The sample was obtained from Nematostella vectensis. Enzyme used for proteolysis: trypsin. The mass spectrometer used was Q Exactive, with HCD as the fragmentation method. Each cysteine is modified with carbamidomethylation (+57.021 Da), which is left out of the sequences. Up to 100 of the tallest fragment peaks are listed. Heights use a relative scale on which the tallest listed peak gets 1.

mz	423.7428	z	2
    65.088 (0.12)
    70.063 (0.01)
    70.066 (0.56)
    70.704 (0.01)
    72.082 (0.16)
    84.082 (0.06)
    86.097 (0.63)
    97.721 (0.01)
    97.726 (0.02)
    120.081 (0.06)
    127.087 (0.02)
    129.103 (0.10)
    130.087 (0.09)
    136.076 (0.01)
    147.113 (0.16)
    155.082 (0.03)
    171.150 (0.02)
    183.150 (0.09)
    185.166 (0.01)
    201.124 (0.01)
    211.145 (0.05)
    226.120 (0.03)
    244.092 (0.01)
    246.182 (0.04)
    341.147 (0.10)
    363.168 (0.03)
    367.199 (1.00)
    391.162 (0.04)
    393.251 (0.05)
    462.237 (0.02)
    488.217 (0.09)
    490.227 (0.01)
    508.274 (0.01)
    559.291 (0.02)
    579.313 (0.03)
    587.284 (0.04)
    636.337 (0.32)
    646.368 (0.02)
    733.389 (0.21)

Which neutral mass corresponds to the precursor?
Evaluating 2 × (m/z − 1.00728) gives 845.471 Da.

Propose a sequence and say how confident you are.
LPGADFVK (prob. 0.99)

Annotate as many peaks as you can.
70.066 → imm P
72.082 → imm V
84.082 → imm K-NH3
86.097 → imm L/I
120.081 → imm F
127.087 → int(PG-CO)
129.103 → y1-H2O
130.087 → y1-NH3
147.113 → y1
155.082 → int(PG)
183.150 → a2
211.145 → b2
226.120 → int(PGA)
244.092 → int(GAD)
246.182 → y2
341.147 → int(PGAD)
367.199 → y7++
391.162 → int(GADF)
393.251 → y3
488.217 → int(PGADF)
508.274 → y4
579.313 → y5
587.284 → int(PGADFV)
636.337 → y6
733.389 → y7

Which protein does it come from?
Uncharacterized protein (NEMVEDRAFT_v1g93924, A7RUG0), residues 387 to 394; the same sequence is also encoded elsewhere (other genes: 1).

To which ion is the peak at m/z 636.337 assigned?
m/z 636.337 represents y6, namely the last 6 residues (GADFVK), charge 1+.